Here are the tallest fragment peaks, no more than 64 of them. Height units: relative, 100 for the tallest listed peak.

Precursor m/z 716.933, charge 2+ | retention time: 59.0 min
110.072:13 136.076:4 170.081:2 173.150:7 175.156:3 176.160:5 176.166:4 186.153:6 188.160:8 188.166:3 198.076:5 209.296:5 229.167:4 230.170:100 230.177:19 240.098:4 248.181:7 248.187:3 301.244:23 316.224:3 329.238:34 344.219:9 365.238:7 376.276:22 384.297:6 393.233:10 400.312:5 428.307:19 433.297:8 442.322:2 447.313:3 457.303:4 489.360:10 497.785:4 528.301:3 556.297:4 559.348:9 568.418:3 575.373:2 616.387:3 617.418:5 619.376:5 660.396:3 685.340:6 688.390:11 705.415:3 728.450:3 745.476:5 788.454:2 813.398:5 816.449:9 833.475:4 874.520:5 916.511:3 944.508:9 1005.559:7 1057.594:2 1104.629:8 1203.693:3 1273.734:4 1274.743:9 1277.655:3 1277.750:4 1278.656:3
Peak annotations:
376.276  y1
489.360  y2
617.418  y3
745.476  y4
874.520  y5
1005.559  y6
1104.629  y7
329.238  b1
428.307  b2
559.348  b3
688.390  b4
816.449  b5
944.508  b6
1057.594  b7
728.450  y4-NH3
301.244  a1
400.312  a2
660.396  a4
788.454  a5
916.511  a6
230.170  intact tag
Proposed peptide: [TMT6plex]-VVMEQQLK[TMT6plex]
Probability: 99%
Also possible: nothing close
Chemical formula: C58[13C]8H115N13[15N]2O17S
Intensity explained: 57%
Bond coverage: 7 of 7
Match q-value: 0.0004
Source protein: Phosphatidylinositide phosphatase SAC2 (INPP5F, Q9Y2H2)
Observed mass: 1431.851 Da
Order not fixed by the main ion series: none

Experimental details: The biological source of the sample is Homo sapiens. Cleavage enzyme: trypsin. Spectra were acquired by HCD fragmentation; the instrument was Q Exactive HF.